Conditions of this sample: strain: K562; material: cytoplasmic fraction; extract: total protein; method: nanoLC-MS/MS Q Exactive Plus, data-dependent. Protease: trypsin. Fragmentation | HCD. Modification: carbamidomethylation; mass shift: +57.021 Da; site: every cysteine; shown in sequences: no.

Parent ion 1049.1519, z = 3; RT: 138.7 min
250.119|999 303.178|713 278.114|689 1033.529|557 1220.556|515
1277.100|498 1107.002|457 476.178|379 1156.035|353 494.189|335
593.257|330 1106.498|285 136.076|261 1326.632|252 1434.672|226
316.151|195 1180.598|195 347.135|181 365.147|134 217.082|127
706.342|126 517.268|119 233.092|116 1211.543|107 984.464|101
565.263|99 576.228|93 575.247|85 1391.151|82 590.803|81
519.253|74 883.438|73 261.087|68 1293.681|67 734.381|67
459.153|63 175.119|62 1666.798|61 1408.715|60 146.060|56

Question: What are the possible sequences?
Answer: NYSEVIEVDESDVEEDIFPTTSKTDQR
Confidence: secure, 99%
Close rivals: none found

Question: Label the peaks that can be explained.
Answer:
175.119,y1
303.178,y2
519.253,y4
734.381,y6
1033.529,y9
517.268,y9^2
1180.598,y10
590.803,y10^2
1293.681,y11
1408.715,y12
1666.798,y14
883.438,y15^2
984.464,y17^2
1106.498,y19^2
1156.035,y20^2
1220.556,y21^2
1277.100,y22^2
1326.632,y23^2
1391.151,y24^2
1434.672,y25^2
278.114,b2
365.147,b3
494.189,b4
593.257,b5
706.342,b6
1211.543,y21-H2O^2
261.087,b2-NH3
347.135,b3-H2O
476.178,b4-H2O
575.247,b5-H2O
576.228,b5-NH3
250.119,a2
565.263,a5
217.082,int SE
316.151,int SEV
136.076,imm(Y)
1107.002,y19^2 isotope

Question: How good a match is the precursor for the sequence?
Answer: The m/z should be 1049.1492 in theory, so the error is +2.5 ppm.

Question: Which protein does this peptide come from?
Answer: Double-strand break repair protein MRE11 (MRE11, P49959), residues 639 to 665.

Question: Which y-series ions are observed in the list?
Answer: y1, y2, y4, y6, y9, y10, y11, y12, y14, y15, y17, y19, y20, y21, y22, y23, y24 and y25.